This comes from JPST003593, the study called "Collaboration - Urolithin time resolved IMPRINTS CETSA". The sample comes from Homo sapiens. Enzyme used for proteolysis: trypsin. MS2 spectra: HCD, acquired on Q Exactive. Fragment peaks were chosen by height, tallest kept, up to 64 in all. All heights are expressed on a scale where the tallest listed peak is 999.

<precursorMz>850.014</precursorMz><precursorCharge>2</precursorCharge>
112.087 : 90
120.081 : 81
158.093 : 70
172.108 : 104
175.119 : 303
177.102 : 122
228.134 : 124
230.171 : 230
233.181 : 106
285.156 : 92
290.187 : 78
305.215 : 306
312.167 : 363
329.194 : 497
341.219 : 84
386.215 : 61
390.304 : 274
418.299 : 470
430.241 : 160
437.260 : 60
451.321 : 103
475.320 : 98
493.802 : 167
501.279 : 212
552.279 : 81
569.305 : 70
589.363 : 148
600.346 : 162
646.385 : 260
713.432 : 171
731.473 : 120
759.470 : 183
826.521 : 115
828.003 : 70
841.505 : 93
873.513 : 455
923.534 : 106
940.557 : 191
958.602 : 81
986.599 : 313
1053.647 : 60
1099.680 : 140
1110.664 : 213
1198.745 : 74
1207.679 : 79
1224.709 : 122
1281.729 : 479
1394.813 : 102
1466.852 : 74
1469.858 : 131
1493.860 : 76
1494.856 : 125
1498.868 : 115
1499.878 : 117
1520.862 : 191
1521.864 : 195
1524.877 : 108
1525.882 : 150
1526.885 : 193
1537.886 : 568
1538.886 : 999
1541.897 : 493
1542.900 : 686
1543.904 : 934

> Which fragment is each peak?
- 175.119: y1+ +R
- 329.194: y3+ +PG
- 430.241: y4+ +T
- 501.279: y5+ +A
- 600.346: y6+ +V
- 713.432: y7+ +I
- 826.521: y8+ +I
- 940.557: y9+ +N
- 1053.647: y10+ +I
- 1110.664: y11+ +G
- 1224.709: y12+ +N
- 1281.729: y13+ +G
- 418.299: b1+ +[TMTpro]-L
- 475.320: b2+ +G
- 589.363: b3+ +N
- 646.385: b4+ +G
- 759.470: b5+ +I
- 873.513: b6+ +N
- 986.599: b7+ +I
- 1099.680: b8+ +I
- 1198.745: b9+ +V
- 158.093: y1-NH3+
- 312.167: y3-NH3+
- 923.534: y9-NH3+
- 1207.679: y12-NH3+
- 390.304: a1+
- 731.473: a5+
- 958.602: a7+
- 841.505: precursor-NH3++
- 228.134: internal IN
- 285.156: internal NGI
- 341.219: internal INI
- 112.087: Imm-R-NH3
- 305.215: cleaved tag

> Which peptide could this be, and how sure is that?
[TMTpro]-LGNGINIIVATPGR [99%]

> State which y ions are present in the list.
y1, y3, y4, y5, y6, y7, y8, y9, y10, y11, y12 and y13.

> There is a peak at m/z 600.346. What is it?
m/z 600.346 = y6+; the last 6 residues (VATPGR), charge 1+.